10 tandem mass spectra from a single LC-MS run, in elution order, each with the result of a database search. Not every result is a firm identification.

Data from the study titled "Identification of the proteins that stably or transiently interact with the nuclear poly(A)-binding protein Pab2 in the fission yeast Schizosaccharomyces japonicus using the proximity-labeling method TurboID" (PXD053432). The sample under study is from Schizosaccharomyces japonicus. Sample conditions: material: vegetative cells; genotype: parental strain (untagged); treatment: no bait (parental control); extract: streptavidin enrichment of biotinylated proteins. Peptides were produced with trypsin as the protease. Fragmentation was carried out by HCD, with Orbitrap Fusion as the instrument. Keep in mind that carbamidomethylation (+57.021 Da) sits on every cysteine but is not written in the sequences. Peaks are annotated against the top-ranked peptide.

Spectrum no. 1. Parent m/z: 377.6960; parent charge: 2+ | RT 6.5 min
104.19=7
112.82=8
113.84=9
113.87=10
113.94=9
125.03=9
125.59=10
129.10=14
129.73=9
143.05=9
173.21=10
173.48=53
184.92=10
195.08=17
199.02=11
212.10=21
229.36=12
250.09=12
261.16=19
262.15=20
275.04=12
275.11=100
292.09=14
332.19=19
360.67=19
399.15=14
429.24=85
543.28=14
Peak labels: y2+ +NK (261.16), y3+ +A (332.19), y4+ +P (429.24), y5+ +N (543.28), b2+ +NP (212.10), y1-H2O+ (129.10), b2-NH3+ (195.08)
Proposed sequence: NPNPANK - likely, 75%

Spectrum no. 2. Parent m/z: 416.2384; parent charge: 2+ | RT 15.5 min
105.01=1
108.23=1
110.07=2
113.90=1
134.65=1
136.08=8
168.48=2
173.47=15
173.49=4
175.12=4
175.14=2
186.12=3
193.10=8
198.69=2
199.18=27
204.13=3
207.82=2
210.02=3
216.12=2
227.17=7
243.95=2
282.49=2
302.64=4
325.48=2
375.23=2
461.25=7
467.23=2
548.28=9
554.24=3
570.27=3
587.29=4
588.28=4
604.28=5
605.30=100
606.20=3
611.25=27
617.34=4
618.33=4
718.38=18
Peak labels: y1+ +R (175.12), y5+ (461.25), y6+ +S (548.28), y7+ +G (605.30), y8+ +L (718.38), b2+ +LL (227.17), a2+ (199.18)
Proposed sequence: LLGSGGTAR - very likely, 95%
Bond coverage: 5 of 8; Species: Schizosaccharomyces japonicus

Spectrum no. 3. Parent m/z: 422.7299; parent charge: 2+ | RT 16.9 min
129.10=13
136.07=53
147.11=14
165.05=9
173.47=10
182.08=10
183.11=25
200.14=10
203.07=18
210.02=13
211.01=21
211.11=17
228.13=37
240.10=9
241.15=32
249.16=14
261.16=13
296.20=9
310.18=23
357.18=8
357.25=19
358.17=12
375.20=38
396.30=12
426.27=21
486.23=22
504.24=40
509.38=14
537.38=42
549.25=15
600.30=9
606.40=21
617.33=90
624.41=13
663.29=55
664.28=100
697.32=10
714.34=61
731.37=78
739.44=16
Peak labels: y1+ +K (147.11), y2+ +N (261.16), y3+ +N (375.20), y4+ +E (504.24), y5+ +L (617.33), y6+ +N (731.37), b2+ +LN (228.13), y1-H2O+ (129.10), y3-NH3+ (358.17), y4-H2O+ (486.23), y5-NH3+ (600.30), y6-NH3+ (714.34), b2-NH3+ (211.11), a2+ (200.14), int. NLE (357.18)
Proposed sequence: LNLENNK - near certain, 99%
Bond coverage: 6 of 6; Species: Schizosaccharomyces japonicus

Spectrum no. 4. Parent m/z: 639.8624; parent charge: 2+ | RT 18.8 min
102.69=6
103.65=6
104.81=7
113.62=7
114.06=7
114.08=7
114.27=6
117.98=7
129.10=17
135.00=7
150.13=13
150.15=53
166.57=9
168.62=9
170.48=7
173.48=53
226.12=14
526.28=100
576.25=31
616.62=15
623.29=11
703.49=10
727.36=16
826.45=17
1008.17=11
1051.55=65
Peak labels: y6+ (727.36), y7+ +V (826.45), y9+ +PQ (1051.55), y9++ (526.28)
Proposed sequence: KVPQVQTEPPR - likely, 70%

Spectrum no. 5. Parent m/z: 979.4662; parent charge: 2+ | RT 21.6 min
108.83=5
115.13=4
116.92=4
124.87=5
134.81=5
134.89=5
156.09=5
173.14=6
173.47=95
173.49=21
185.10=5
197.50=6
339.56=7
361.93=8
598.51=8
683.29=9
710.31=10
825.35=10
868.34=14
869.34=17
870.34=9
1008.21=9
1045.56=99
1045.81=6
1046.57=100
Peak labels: -
Proposed sequence: not identified

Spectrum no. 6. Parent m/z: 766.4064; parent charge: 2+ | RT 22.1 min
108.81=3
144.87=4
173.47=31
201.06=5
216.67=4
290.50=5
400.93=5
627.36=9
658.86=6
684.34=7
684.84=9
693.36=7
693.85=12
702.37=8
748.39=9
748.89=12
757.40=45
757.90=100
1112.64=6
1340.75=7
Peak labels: -
Proposed sequence: no reliable match

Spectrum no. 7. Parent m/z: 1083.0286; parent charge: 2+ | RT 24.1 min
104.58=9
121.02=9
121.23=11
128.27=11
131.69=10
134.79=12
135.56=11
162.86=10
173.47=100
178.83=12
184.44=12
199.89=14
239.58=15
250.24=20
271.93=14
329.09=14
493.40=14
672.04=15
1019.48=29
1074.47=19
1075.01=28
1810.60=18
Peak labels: -
Proposed sequence: no confident match

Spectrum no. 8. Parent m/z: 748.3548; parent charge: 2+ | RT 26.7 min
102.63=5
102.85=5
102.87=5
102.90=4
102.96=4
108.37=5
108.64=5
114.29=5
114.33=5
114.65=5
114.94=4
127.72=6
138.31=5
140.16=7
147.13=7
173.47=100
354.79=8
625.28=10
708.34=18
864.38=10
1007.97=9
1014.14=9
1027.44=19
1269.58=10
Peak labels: -
Proposed sequence: unassigned

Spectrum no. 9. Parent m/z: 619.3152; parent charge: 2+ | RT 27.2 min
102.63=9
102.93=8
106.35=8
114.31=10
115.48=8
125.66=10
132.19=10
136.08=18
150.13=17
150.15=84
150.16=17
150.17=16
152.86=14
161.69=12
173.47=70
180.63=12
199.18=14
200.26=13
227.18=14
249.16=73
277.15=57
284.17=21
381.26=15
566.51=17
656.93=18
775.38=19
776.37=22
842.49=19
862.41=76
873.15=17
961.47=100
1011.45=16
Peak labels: y2+ +HK (284.17), y7+ (862.41), y8+ +V (961.47), b2+ +LY (277.15), a2+ (249.16), imm Y (136.08)
Proposed sequence: LYVSYNDVHK - likely, 80%

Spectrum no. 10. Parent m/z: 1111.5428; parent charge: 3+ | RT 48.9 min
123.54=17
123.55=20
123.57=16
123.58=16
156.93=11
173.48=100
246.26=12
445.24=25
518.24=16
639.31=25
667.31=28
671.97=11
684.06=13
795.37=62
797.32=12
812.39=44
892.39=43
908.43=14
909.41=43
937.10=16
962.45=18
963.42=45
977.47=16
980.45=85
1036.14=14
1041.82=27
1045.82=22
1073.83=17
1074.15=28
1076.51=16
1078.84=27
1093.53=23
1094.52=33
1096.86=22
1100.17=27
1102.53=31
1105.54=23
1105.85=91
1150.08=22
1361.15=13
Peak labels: -
Proposed sequence: none found